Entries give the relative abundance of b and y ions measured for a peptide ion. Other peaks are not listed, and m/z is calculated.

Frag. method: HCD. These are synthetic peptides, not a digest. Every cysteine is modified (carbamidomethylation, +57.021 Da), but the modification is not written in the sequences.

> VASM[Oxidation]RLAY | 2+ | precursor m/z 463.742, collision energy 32
171.113	38	b2
182.081	34	y1
253.118	9	y2
258.145	2	b3
281.144	2	b5^2
337.686	2	b6^2
373.205	2	b7^2
378.689	2	y6^2
414.208	1	y7^2
522.303	7	y4
561.281	6	b5
669.339	13	y5
674.365	10	b6
745.403	19	b7
756.371	100	y6
827.408	72	y7

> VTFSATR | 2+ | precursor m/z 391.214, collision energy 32
175.119	19	y1
201.123	17	b2
276.167	4	y2
291.156	1	y5^2
347.204	12	y3
434.236	60	y4
581.304	100	y5
682.352	45	y6

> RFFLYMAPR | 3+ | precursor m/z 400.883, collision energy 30
136.589	1	y2^2
172.108	1	y3^2
175.119	27	y1
272.172	26	y2
304.177	11	b2
343.209	52	y3
451.245	53	b3
474.249	100	y4
564.329	73	b4
637.313	34	y5
727.393	28	b5
858.433	3	b6

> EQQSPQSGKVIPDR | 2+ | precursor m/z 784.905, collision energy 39
175.119	75	y1
258.108	28	b2
290.146	4	y2
386.167	7	b3
387.199	97	y3
436.253	3	y8^2
473.199	2	b4
500.283	37	y4
548.809	16	y10^2
592.325	6	y11^2
599.351	23	y5
727.446	8	y6
784.468	32	y7
871.500	40	y8
999.558	12	y9
1069.527	4	b10
1096.611	100	y10
1183.643	31	y11
1311.702	12	y12

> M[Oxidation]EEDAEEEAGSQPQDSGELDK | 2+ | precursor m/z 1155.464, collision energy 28
147.113	4	y1
262.140	8	y2
277.085	11	b2
375.224	8	y3
406.128	12	b3
521.155	12	b4
561.288	10	y5
592.192	12	b5
648.320	18	y6
721.234	12	b6
763.347	10	y7
850.277	12	b7
979.320	16	b8
988.458	100	y9
1050.357	9	b9
1116.517	9	y10
1194.410	5	b11
1203.549	10	y11
1260.570	33	y12
1322.469	12	b12
1331.607	24	y13
1460.650	13	y14
1589.693	10	y15
1718.735	5	y16
1789.772	3	y17

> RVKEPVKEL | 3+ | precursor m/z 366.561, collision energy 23
132.102	15	y1
192.640	4	b3^2
256.177	27	b2
257.161	100	b4^2
261.145	3	y2
293.184	99	y5^2
305.687	11	b5^2
355.221	8	b6^2
357.705	1	y6^2
384.272	48	b3
389.239	31	y3
419.269	18	b7^2
421.753	1	y7^2
483.790	35	b8^2
488.308	13	y4
513.314	45	b4
585.361	68	y5
610.367	1	b5
709.436	7	b6
714.403	2	y6

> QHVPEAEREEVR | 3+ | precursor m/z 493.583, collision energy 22
175.119	1	y1
266.125	7	b2
274.187	10	y2
344.690	2	y5^2
365.193	7	b3
396.188	1	b7^2
444.730	7	y7^2
509.252	1	y8^2
557.778	100	y9^2
603.281	4	b10^2
607.312	44	y10^2
675.842	2	y11^2

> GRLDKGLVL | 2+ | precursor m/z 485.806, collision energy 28
132.102	13	y1
214.130	4	b2
231.170	38	y2
285.672	3	b5^2
314.182	3	b6^2
370.724	48	b7^2
420.259	100	b8^2
442.241	14	b4
570.336	24	b5
627.357	20	b6
740.441	67	b7
839.510	6	b8

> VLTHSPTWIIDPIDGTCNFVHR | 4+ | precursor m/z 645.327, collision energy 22
175.119	2	y1
213.160	2	b2
312.178	2	y2
368.703	2	b7^2
411.246	1	y3
439.212	26	y11^3
451.266	1	b4
461.743	28	b8^2
477.554	6	y12^3
495.732	1	y8^2
515.249	9	y13^3
518.285	40	b9^2
538.298	2	b5
552.944	9	y14^3
574.827	11	b10^2
609.788	3	y10^2
614.970	5	y15^3
632.340	13	b11^2
658.314	100	y11^2
672.358	1	y5
680.867	1	b12^2
715.828	89	y12^2
736.399	10	b7
737.409	4	b13^2
772.370	82	y13^2
789.383	4	y20^3
827.078	2	y21^3
828.912	14	y14^2
832.388	1	y6
921.951	3	y15^2
922.478	33	b8
990.457	2	y8
1035.562	18	b9
1105.484	2	y9
1148.646	1	b10
1263.673	3	b11

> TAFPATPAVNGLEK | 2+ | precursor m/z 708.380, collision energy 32
147.113	6	y1
173.092	41	b2
276.155	3	y2
320.160	9	b3
414.235	14	y8^2
417.213	8	b4
446.261	5	y4
464.759	9	y9^2
488.250	1	b5
548.803	26	y11^2
560.304	14	y5
589.298	2	b6
622.338	11	y12^2
659.372	8	y6
730.409	7	y7
827.462	100	y8
928.510	28	y9
999.547	20	y10
1096.600	61	y11
1243.668	2	y12

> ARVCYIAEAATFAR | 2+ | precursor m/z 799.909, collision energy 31
175.119	100	y1
228.146	37	b2
327.214	10	b3
393.224	10	y3
482.239	12	b8^2
494.272	10	y4
517.758	30	b9^2
565.309	15	y5
603.800	9	b11^2
636.346	92	y6
636.806	10	y11^2
650.308	9	b5
763.392	15	b6
764.390	12	y13^2
765.389	41	y7
834.429	25	b7
836.426	94	y8
949.510	71	y9
963.472	87	b8
1034.509	26	b9
1105.546	37	b10
1112.573	51	y10
1206.594	42	b11
1272.604	51	y11
1353.662	24	b12
1371.673	51	y12
1424.699	38	b13

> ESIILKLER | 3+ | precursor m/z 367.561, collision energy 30
175.119	30	y1
217.082	1	b2
273.174	33	y4^2
304.162	14	y2
329.716	42	y5^2
386.258	44	y6^2
417.246	86	y3
442.800	7	y7^2
486.316	2	y8^2
545.341	100	y4
658.425	62	y5
771.509	12	y6